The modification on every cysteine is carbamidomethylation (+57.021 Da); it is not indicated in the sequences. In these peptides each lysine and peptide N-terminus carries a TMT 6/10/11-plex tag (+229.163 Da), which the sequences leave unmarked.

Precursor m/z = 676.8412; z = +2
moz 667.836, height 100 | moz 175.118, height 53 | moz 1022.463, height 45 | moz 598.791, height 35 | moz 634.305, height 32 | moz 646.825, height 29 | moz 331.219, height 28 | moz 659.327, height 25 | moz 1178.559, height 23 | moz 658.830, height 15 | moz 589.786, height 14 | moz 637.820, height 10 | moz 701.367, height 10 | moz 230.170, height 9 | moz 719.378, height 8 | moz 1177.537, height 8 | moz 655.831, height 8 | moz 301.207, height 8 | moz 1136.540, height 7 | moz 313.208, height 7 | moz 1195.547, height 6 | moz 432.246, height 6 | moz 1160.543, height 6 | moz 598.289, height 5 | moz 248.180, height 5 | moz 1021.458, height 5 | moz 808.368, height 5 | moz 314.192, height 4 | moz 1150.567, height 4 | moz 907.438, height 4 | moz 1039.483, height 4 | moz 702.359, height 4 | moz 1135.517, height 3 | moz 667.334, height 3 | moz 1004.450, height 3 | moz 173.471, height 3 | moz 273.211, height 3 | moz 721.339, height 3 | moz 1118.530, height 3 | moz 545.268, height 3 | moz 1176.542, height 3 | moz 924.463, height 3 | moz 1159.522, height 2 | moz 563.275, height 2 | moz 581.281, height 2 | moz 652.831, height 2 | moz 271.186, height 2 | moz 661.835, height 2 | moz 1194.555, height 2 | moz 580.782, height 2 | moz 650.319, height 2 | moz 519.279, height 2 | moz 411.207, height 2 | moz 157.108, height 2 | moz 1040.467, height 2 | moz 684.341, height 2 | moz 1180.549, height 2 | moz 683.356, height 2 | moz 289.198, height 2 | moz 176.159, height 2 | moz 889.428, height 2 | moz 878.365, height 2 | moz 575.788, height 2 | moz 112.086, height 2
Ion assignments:
* 175.118 = y1 +R
* 331.219 = y2 +R
* 719.378 = y6
* 301.207 = b1 +A
* 432.246 = b2 +M
* 519.279 = b3 +S
* 634.305 = b4 +D
* 721.339 = b5 +S
* 808.368 = b6 +S
* 907.438 = b7 +V
* 1022.463 = b8 +D
* 1178.559 = b9 +R
* 589.786 = b9(2+)
* 157.108 = y1-H2O
* 313.208 = y2-H2O
* 314.192 = y2-NH3
* 701.367 = y6-H2O
* 889.428 = b7-H2O
* 1004.450 = b8-H2O
* 1160.543 = b9-H2O
* 580.782 = b9-H2O(2+)
* 273.211 = a1
* 1150.567 = a9
* 667.836 = precursor-H2O(2+)
* 112.086 = imm. R-NH3
* 230.170 = cleaved tag
* 581.281 = b9-H2O(2+) iso1
What it could be:
1. AMSDSSVDRR	confident
Modifications: only the fixed ones
Molecular formula: C50[13C]4H94N17[15N]O20S
Explained intensity: 64%
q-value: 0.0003
Protein: Putative pyridoxal phosphate binding protein (CTHT_0003130, G0RZJ0)
Taxon: Chaetomium thermophilum
Measured neutral mass: 1351.668 Da

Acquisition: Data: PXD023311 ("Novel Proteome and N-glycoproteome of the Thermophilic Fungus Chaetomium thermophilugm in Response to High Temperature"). The sample was prepared from Thermochaetoides thermophila. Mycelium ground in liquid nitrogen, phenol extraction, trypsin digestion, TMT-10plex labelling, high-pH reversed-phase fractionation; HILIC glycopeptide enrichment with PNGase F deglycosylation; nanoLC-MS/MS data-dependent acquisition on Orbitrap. Sample details: strain: CGMCC 3.17990; material: mycelium; medium: CCM medium; time: 3 days growth; temperature: 30, 50 and 55 °C mixed in one TMT set; fraction: 11. Cleavage enzyme: trypsin. Acquired on Q Exactive Plus with HCD.